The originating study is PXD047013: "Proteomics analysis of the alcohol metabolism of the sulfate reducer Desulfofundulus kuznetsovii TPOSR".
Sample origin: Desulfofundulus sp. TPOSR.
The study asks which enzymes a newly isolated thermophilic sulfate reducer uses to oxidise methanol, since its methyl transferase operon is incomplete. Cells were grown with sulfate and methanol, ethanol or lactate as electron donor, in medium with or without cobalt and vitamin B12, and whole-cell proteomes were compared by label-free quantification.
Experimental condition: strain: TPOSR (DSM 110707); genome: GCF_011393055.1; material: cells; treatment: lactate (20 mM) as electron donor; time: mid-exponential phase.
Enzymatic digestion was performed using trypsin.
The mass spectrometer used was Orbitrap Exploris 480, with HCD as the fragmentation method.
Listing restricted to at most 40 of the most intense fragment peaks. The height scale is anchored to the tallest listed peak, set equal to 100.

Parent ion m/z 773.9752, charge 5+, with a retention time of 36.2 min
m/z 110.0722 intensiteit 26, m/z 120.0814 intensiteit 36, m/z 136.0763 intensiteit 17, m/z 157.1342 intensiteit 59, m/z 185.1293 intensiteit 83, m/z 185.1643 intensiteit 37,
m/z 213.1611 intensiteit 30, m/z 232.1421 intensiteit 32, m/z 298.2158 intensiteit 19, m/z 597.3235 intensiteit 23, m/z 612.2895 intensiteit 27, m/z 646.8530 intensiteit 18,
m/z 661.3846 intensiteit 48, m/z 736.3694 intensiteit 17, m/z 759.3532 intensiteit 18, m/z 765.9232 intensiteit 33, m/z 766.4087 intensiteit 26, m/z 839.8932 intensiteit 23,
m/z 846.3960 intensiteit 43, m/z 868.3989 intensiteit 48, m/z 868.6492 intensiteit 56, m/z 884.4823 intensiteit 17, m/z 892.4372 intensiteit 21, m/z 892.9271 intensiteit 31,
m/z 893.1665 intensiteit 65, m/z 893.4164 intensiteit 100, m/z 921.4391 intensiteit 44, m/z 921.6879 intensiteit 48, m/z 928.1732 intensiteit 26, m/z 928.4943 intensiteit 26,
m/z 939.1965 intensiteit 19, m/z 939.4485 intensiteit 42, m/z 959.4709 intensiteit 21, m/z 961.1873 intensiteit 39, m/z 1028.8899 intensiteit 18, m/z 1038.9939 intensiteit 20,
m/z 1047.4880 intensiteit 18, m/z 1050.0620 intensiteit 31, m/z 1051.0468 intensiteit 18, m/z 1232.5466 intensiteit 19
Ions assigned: 232.1421: y2 +GR, 612.2895: y5 +HQD, 759.3532: y6 +F, 846.3960: y7 +S, 959.4709: y8 +I, 185.1293: b2 +IA, 298.2158: b3 +I, 157.1342: a2, 110.0722: imm H, 120.0814: imm F, 136.0763: imm Y
Proposed sequence: IAIVDSDVHHGDGTQDIFYHDPDVLFISFHQDGR
Confidence: 0.60